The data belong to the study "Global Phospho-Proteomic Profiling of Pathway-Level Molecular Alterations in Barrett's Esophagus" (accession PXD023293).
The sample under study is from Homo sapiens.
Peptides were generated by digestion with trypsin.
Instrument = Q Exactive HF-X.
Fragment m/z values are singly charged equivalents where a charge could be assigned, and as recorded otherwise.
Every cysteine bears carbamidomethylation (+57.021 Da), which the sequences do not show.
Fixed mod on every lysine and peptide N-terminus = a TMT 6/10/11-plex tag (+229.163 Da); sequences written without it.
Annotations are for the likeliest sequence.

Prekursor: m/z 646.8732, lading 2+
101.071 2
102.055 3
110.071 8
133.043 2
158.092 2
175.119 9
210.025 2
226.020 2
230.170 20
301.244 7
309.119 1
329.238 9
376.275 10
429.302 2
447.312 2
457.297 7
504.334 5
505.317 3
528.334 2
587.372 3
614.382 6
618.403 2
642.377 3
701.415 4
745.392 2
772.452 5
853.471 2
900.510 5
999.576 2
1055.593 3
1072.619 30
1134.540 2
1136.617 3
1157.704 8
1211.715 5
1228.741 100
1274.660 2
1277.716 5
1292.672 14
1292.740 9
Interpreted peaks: y1 (376.275), y2 (447.312), y3 (504.334), b1 (329.238), b2 (457.297), b3 (528.334), b4 (642.377), y4-CH4SO (587.372), y5-CH4SO (701.415), y6-CH4SO (772.452), y7-CH4SO (900.510), b7-CH4SO (853.471), a1 (301.244), a2 (429.302), a4 (614.382), parent (1292.740), immonium Q (101.071), cleaved tag (230.170)
Call: VQANM(ox)GAK
Posterior probability: 0.99
Alternative assignments: none close
Precursor mass error: -0.4 ppm
Explained intensity: 33%
Bonds covered: 7 of 7
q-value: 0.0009
From protein: Methylmalonate-semialdehyde/malonate-semialdehyde dehydrogenase [acylating], mitochondrial (ALDH6A1, Q02252)
Residues: 280-287
Organism: Homo sapiens
Observed mass: 1291.732 Da
Residues whose order the peaks leave open: none